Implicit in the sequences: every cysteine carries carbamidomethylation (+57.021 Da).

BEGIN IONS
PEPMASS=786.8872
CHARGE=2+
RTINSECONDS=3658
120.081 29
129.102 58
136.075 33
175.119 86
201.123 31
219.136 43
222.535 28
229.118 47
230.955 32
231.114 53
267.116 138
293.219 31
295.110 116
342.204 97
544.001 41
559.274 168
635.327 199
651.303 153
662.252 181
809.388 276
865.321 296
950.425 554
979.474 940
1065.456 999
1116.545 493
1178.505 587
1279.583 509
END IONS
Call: [+27.9949]-SIIDHGINCFVNR
Est. probability: 0.85
Mods: formylation on the N-terminus
Elemental formula: C67H105N21O21S
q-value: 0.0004
Species: Chlamydomonas reinhardtii
Precursor neutral mass: 1571.760 Da
Order taken from the database: S1-I2, N8-N12
Peak annotations: y8 (979.47), y9 (1116.55), y6 (809.39), b6 (651.30), b3 (342.20), y1 (175.12), b2 (229.12), a2 (201.12), immonium F (120.08)

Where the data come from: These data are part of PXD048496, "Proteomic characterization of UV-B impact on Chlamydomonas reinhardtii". Organism(s): Chlamydomonas reinhardtii. The sample: material: cells, membrane-enriched pellet; treatment: UV-B; time: 16 h; medium: High Salt Medium. Proteolysis was carried out with trypsin. The experiment used Q Exactive HF as its mass spectrometer.